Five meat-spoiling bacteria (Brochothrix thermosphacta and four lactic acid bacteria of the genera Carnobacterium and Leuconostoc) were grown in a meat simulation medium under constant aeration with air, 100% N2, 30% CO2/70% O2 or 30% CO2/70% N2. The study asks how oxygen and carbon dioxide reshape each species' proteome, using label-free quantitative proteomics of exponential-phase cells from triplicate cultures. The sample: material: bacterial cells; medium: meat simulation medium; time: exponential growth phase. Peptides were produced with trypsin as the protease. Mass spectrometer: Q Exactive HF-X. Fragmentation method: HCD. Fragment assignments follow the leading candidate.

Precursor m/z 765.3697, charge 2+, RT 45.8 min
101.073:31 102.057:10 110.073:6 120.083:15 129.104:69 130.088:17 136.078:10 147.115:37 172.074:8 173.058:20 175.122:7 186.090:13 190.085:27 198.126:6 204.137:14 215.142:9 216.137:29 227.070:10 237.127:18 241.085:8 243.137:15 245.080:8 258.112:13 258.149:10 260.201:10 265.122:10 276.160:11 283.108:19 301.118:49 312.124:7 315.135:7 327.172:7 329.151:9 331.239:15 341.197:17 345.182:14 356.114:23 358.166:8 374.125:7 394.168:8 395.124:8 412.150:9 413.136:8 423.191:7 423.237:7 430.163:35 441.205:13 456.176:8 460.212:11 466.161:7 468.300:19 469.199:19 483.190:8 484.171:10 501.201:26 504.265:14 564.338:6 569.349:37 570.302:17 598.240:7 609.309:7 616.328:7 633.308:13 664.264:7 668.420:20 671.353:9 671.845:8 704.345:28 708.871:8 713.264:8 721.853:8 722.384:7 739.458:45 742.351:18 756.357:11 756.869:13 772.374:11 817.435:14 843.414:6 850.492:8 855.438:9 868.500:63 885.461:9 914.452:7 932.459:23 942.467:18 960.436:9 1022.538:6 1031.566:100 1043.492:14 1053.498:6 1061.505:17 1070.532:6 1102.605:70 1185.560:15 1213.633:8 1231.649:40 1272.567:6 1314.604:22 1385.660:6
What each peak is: 129.104 y1-H2O; 147.115 y1; 101.073 immonium Q; 216.137 b2; 1314.604 y11; 742.351 y6; 942.467 y8; 130.088 y1-NH3; 570.302 y4; 120.083 immonium F; 1185.560 y10; 345.182 b3; 460.212 b4; 276.160 y2; 102.057 immonium E; 258.149 y2-H2O; 960.436 b9; 855.438 y7; 329.151 b6-H2O^2+; 721.853 y12^2+; 327.172 b3-H2O; 1053.498 y9-NH3; 1070.532 y9; 198.126 b2-H2O
Assignment: SKEDQSLGDFFEK (99%)
Modified residues: none | Chemical formula: C67H100N16O25 | Calculated mass: 1528.7046 Da | Mass error: +13.3 ppm | Explained intensity: 25% | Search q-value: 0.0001 | Precursor neutral mass: 1528.725 Da | Residues whose order the peaks leave open: G8-D9